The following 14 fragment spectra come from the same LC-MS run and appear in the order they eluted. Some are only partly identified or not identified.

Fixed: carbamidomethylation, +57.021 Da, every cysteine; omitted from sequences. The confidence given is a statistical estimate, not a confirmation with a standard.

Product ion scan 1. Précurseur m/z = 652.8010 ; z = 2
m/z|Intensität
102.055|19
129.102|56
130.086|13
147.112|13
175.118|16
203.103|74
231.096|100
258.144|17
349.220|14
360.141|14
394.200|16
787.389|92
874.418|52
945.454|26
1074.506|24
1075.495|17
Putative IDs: {"TEEASPANTEQK": "fairly confident, 90%"}
Peak assignments: 102.055 = E immonium, 129.102 = y1-H2O, 130.086 = y1-NH3, 147.112 = y1, 203.103 = a2, 231.096 = b2, 258.144 = y2-NH3, 360.141 = b3, 394.200 = y7²⁺, 787.389 = y7, 874.418 = y8, 945.454 = y9, 1074.506 = y10

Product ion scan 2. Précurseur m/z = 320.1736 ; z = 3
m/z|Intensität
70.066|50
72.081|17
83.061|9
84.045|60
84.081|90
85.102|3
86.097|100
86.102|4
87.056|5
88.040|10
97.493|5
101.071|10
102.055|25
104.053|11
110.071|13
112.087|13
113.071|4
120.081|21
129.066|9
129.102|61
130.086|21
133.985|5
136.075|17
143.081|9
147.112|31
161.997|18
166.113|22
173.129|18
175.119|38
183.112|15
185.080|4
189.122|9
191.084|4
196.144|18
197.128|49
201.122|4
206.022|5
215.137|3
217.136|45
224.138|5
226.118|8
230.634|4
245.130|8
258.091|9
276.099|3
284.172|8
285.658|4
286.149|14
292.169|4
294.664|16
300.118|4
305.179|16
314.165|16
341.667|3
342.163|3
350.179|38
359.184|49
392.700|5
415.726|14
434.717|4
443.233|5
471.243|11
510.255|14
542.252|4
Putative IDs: {"QLEQERR": "confident, 99%"}
Peak assignments: 84.045 = E-H2O immonium, 86.097 = L/I immonium, 101.071 = a1, 102.055 = E immonium, 112.087 = R-NH3 immonium, 166.113 = y2²⁺, 175.119 = y1, 224.138 = b2-H2O, 230.634 = y3²⁺, 285.658 = y4-H2O²⁺, 286.149 = y4-NH3²⁺, 294.664 = y4²⁺, 350.179 = y5-H2O²⁺, 359.184 = y5²⁺, 392.700 = b6²⁺, 415.726 = y6²⁺, 443.233 = y3-NH3

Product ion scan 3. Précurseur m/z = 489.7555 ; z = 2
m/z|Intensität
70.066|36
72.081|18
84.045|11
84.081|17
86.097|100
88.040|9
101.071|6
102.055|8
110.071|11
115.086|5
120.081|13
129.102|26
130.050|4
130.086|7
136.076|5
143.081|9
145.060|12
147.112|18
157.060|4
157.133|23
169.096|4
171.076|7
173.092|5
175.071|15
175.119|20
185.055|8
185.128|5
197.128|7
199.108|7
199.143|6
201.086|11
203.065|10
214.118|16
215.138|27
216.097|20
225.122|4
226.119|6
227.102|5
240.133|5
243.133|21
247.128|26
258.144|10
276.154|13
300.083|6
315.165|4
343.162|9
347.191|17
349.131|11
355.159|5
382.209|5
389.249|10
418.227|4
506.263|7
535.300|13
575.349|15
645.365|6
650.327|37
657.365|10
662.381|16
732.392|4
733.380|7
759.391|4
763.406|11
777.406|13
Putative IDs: {"SGAIDMTKR": "confident, 99%"}
Peak assignments: 84.081 = K-NH3 immonium, 86.097 = L/I immonium, 88.040 = D immonium, 145.060 = b2, 175.119 = y1, 216.097 = b3, 382.209 = y6²⁺, 535.300 = y4, 650.327 = y5, 763.406 = y6
Probably mixed in: DSDSSVLTR, charge 2, m/z 490.24; its peaks: 203.065 = b2, 389.249 = y3, 575.349 = y5, 662.381 = y6, 777.406 = y7

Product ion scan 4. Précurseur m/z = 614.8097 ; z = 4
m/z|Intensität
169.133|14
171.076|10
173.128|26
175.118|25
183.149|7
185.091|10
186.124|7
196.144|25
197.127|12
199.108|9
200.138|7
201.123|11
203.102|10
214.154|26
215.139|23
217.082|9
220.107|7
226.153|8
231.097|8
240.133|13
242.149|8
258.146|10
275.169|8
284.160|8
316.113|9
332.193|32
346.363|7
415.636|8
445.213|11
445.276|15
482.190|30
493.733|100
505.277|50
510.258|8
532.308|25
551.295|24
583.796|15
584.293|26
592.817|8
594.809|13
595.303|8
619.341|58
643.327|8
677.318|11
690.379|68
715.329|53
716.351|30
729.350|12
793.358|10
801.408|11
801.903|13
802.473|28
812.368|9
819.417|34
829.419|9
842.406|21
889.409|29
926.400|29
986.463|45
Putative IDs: {"GSEGRVEPKPEPVSSTEASSLGQK": "fairly confident, 90%"}
Peak assignments: 258.146 = y2-NH3, 275.169 = y2, 284.160 = internal PVS, 332.193 = y3, 445.276 = y4, 510.258 = internal PEPVS, 532.308 = y5, 583.796 = b11²⁺, 619.341 = y6, 690.379 = y7, 715.329 = b7, 801.408 = y8-H2O, 819.417 = y8

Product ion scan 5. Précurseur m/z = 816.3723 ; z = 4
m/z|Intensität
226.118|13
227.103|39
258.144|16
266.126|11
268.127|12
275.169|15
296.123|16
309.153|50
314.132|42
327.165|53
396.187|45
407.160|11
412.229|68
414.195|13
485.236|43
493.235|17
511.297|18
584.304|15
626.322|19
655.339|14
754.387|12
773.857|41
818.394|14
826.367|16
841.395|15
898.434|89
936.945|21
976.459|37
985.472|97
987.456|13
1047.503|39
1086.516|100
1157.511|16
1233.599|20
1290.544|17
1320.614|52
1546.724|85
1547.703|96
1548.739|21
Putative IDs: {"TNSDSALHQSTM(ox)TPTQPESFTSGSQDVHQK": "fairly confident, 90%"}
Peak assignments: 226.118 = internal QP, 227.103 = internal PE, 258.144 = y2-NH3, 266.126 = internal HQ, 275.169 = y2, 296.123 = internal PES-H2O, 309.153 = internal PTQ-H2O, 314.132 = internal PES, 327.165 = internal PTQ, 412.229 = y3, 493.235 = y9²⁺, 511.297 = y4, 626.322 = y5, 754.387 = y6, 773.857 = y14²⁺, 826.367 = b8, 898.434 = y8, 936.945 = y17²⁺, 985.472 = y9, 987.456 = y18²⁺, 1086.516 = y10, 1233.599 = y11, 1320.614 = y12, 1546.724 = y14

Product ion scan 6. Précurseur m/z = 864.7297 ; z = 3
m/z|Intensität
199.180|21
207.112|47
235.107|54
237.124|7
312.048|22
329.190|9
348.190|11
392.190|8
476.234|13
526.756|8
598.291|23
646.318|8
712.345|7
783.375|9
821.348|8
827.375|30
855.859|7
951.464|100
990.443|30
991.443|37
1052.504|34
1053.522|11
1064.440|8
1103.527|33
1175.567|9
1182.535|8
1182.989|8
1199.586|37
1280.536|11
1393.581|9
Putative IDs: {"TSSPRS(ph)PPSSSEIFTPAHEENVR": "tentative, 45%", "TSS(ph)PRSPPSSSEIFTPAHEENVR": "doubtful, 25%", "TS(ph)SPRSPPSSSEIFTPAHEENVR": "doubtful, 10%"}
Peak assignments for the first candidate: 392.190 = y6²⁺, 476.234 = y8²⁺, 526.756 = y9²⁺, 598.291 = b6-H3PO4, 646.318 = y5, 712.345 = y12-H2O²⁺, 783.375 = y6, 821.348 = b15²⁺, 951.464 = y8, 1052.504 = y9, 1064.440 = b10, 1182.535 = b12-H3PO4, 1199.586 = y10, 1280.536 = b12, 1393.581 = b13

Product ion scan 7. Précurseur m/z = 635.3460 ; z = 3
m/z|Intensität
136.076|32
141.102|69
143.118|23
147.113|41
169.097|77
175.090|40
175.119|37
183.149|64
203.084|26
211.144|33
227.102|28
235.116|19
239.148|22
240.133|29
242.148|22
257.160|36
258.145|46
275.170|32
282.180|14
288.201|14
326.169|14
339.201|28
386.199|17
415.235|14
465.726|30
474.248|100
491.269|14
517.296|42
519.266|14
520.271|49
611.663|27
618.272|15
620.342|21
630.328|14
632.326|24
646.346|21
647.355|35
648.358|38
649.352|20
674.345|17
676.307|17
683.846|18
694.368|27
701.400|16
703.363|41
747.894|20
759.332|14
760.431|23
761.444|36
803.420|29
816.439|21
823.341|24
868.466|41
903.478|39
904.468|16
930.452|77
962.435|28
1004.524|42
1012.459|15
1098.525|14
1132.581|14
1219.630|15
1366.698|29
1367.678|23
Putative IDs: {"APLQKPHQTSLADLEQK": "confident, 99%"}
Peak assignments: 141.102 = a2, 147.113 = y1, 169.097 = b2, 257.160 = y2-H2O, 258.145 = y2-NH3, 275.170 = y2, 282.180 = b3, 339.201 = internal PLQ, 386.199 = y3-H2O, 491.269 = internal QKPH, 517.296 = y4, 611.663 = y16³⁺, 632.326 = y5, 683.846 = y12²⁺, 694.368 = b13²⁺, 703.363 = y6, 747.894 = y13²⁺, 803.420 = y14-NH3²⁺, 816.439 = y7, 868.466 = y15²⁺, 903.478 = y8, 1004.524 = y9, 1132.581 = y10, 1366.698 = y12

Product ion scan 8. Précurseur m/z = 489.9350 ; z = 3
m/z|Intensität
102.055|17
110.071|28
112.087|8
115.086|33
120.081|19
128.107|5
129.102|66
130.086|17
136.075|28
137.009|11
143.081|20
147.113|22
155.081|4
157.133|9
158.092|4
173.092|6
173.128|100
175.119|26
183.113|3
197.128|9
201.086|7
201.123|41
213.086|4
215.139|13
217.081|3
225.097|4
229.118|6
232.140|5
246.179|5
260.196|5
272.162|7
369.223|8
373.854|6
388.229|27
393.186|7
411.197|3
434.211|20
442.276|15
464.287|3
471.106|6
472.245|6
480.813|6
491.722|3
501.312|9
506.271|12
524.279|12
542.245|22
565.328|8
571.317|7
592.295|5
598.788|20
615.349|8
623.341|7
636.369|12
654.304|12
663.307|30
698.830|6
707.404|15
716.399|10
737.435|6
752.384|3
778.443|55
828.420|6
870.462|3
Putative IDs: {"HSVSIVETNLGVGR": "confident, 99%"}
Peak assignments: 102.055 = E immonium, 110.071 = H immonium, 112.087 = R-NH3 immonium, 158.092 = y1-NH3, 175.119 = y1, 225.097 = b2, 232.140 = y2, 388.229 = y4, 393.186 = b4-H2O, 411.197 = b4, 501.312 = y5, 506.271 = b5-H2O, 524.279 = b5, 615.349 = y6, 623.341 = b6, 716.399 = y7, 752.384 = b7, 828.420 = y8-NH3

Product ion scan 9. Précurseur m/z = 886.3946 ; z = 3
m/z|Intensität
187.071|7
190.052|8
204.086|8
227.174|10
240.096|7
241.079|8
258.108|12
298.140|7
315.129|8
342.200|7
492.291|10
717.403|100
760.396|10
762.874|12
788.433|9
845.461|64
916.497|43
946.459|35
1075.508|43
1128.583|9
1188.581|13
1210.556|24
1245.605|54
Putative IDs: {"GEQEYSQQKEEEEM(ox)AGAPQGLFR": "fairly confident, 90%"}
Peak assignments: 187.071 = b2, 240.096 = internal EQ-H2O, 258.108 = internal EQ, 315.129 = b3, 492.291 = y4, 717.403 = y6, 788.433 = y7, 845.461 = y8, 916.497 = y9, 1128.583 = y11-CH4SO

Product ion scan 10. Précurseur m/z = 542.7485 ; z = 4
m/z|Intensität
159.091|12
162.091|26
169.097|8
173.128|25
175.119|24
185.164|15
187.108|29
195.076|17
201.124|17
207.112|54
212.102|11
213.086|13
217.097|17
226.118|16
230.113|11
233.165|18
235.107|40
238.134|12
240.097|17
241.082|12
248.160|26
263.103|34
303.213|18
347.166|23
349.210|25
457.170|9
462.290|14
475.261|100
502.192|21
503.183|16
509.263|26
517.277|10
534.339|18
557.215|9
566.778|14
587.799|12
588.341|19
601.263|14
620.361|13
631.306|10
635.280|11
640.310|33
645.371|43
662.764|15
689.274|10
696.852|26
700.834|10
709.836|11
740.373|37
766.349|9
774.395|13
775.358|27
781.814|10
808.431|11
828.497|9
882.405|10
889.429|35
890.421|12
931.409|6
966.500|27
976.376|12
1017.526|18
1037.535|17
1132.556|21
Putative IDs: {"QEFDVMEDHAGTYGLGDRK": "confident, 99%"}
Peak assignments: 159.091 = y4³⁺, 230.113 = a2, 238.134 = y4²⁺, 240.097 = b2-H2O, 241.082 = b2-NH3, 303.213 = y2, 475.261 = y4, 502.192 = b4-H2O, 503.183 = b4-NH3, 557.215 = b9-H2O²⁺, 587.799 = y11²⁺, 588.341 = y5, 601.263 = b5-H2O, 645.371 = y6, 700.834 = y13-H2O²⁺, 709.836 = y13²⁺, 766.349 = y14-H2O²⁺, 775.358 = y14²⁺, 781.814 = b14-H2O²⁺, 808.431 = y7, 882.405 = y16²⁺, 966.500 = y9, 976.376 = b8-H2O, 1037.535 = y10

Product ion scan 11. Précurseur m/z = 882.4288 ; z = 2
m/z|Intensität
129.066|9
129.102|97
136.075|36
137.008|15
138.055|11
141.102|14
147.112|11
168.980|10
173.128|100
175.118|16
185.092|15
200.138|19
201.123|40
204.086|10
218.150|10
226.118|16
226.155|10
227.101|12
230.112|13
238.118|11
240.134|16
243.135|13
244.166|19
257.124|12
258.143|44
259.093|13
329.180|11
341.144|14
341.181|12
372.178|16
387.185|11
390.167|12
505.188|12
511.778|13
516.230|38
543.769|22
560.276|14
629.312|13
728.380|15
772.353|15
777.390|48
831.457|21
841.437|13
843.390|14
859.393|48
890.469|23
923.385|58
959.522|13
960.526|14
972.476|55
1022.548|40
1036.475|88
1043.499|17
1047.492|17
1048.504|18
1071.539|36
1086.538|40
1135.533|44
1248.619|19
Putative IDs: {"SGLEELVLSEM(ox)NSPSR": "confident, 99%"}
Peak assignments: 175.118 = y1, 240.134 = b3-H2O, 258.143 = b3, 372.178 = internal LEE, 387.185 = b4, 516.230 = b5, 560.276 = y5, 629.312 = b6, 728.380 = b7, 772.353 = y7-CH4SO, 859.393 = y8-CH4SO, 923.385 = y8, 972.476 = y9-CH4SO, 1036.475 = y9, 1071.539 = y10-CH4SO, 1135.533 = y10, 1248.619 = y11

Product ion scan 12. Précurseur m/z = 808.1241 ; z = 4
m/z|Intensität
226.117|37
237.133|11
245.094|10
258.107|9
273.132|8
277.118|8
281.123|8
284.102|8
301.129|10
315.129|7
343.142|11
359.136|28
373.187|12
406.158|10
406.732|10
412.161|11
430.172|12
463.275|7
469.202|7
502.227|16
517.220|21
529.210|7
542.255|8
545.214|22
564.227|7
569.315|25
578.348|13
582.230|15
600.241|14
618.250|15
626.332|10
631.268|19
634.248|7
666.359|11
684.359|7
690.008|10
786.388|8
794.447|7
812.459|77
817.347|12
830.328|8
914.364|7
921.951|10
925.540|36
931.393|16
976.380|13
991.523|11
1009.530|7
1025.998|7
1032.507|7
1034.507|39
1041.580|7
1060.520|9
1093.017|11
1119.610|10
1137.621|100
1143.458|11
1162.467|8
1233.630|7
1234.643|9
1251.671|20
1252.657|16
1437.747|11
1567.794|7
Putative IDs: {"STSGPGMPM(ox)NWPQFEEWNPDLPHTTTKK": "fairly confident, 85%"}
Peak assignments: 226.117 = internal PQ, 245.094 = internal PM(ox), 258.107 = b3-H2O, 273.132 = internal NW-CO, 277.118 = internal FE, 301.129 = internal NW, 315.129 = b4-H2O, 343.142 = internal GPGM, 359.136 = internal PM(ox)N, 373.187 = internal PQF, 406.158 = internal FEE, 406.732 = y7²⁺, 412.161 = internal EWN-H2O, 430.172 = internal EWN, 463.275 = y8²⁺, 469.202 = b6-H2O, 502.227 = internal PQFE, 545.214 = internal PM(ox)NW, 569.315 = y10²⁺, 578.348 = y5, 600.241 = b7-H2O, 618.250 = b7, 626.332 = y11²⁺, 631.268 = internal PQFEE, 690.008 = y17³⁺, 794.447 = y7-H2O, 812.459 = y7, 817.347 = internal PQFEEW, 921.951 = y15²⁺, 925.540 = y8, 976.380 = b10, 1025.998 = y17-NH3²⁺, 1034.507 = y17²⁺, 1119.610 = y10-H2O, 1137.621 = y10, 1162.467 = b11, 1234.643 = y11-NH3, 1251.671 = y11, 1437.747 = y12

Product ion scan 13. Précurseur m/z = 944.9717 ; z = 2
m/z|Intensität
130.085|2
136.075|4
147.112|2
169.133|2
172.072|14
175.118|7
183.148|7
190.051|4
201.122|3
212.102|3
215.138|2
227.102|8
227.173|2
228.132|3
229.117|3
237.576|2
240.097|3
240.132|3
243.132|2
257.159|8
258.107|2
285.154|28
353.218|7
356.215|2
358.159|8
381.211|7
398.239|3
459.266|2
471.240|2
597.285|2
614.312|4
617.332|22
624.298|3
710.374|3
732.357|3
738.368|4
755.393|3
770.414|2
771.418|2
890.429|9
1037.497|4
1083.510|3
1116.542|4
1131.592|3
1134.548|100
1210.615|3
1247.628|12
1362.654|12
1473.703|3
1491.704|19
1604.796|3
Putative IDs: {"GNLLEDLPFGTDGTGNIR": "confident, 99%"}
Peak assignments: 172.072 = b2, 175.118 = y1, 201.122 = internal DL-CO, 215.138 = internal LE-CO, 227.173 = internal LL, 228.132 = internal NL, 229.117 = internal DL, 243.132 = internal LE, 257.159 = a3, 285.154 = b3, 356.215 = internal LLE, 358.159 = internal LED, 381.211 = b4-NH3, 398.239 = b4, 459.266 = y4, 471.240 = internal LLED, 617.332 = y6, 624.298 = b6-H2O, 732.357 = y7, 738.368 = b7-NH3, 755.393 = b7, 890.429 = y9, 1037.497 = y10, 1116.542 = y11-H2O, 1134.548 = y11, 1247.628 = y12, 1362.654 = y13, 1473.703 = y14-H2O, 1491.704 = y14, 1604.796 = y15

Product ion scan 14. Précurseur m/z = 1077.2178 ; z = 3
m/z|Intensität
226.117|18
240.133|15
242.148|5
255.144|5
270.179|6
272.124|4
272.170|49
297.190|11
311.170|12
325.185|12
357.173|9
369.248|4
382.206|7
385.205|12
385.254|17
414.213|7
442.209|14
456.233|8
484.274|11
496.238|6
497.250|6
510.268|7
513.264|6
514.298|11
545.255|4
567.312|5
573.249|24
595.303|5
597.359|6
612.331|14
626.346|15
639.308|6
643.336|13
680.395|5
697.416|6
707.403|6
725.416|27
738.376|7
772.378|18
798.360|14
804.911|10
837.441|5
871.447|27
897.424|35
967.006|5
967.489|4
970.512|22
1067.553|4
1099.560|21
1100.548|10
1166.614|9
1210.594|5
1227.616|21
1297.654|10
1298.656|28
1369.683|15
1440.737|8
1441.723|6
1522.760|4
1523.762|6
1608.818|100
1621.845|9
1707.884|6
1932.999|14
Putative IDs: {"IQDVGLVPMGGVMPGAVPAAAAQEVVEEEIPR": "fairly confident, 90%"}
Peak assignments: 226.117 = internal PGA, 240.133 = internal PAA, 242.148 = b2, 255.144 = y2-NH3, 270.179 = internal VGL, 272.124 = internal DVG, 272.170 = y2, 311.170 = internal PAAA, 325.185 = internal PGAV, 357.173 = b3, 369.248 = internal VGLV, 382.206 = internal PAAAA, 385.205 = internal DVGL, 385.254 = y3, 442.209 = internal PMGGV, 496.238 = b5-NH3, 510.268 = internal PAAAAQ, 513.264 = b5, 514.298 = y4, 573.249 = internal PMGGVM, 626.346 = b6, 643.336 = y5, 697.416 = a7, 707.403 = b7-H2O, 725.416 = b7, 772.378 = y6, 804.911 = y15²⁺, 871.447 = y7, 967.006 = y19²⁺, 970.512 = y8, 1067.553 = b11, 1099.560 = y9, 1166.614 = b12, 1210.594 = y10-NH3, 1227.616 = y10, 1297.654 = b13, 1298.656 = y11, 1369.683 = y12, 1440.737 = y13, 1522.760 = b16, 1523.762 = b16 M+1, 1608.818 = y15, 1621.845 = b17, 1707.884 = y16, 1932.999 = y19

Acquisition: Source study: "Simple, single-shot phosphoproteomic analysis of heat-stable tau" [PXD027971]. The study covers Macaca mulatta and Rattus norvegicus. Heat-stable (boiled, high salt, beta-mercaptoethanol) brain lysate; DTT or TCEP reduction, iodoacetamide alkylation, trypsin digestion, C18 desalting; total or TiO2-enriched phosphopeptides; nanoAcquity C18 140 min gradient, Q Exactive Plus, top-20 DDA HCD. Conditions of this sample: material: dorsolateral prefrontal cortex; time: 15.5 years of age; age group: young; extract: heat-stable fraction, total lysate (unenriched). The protease here was trypsin.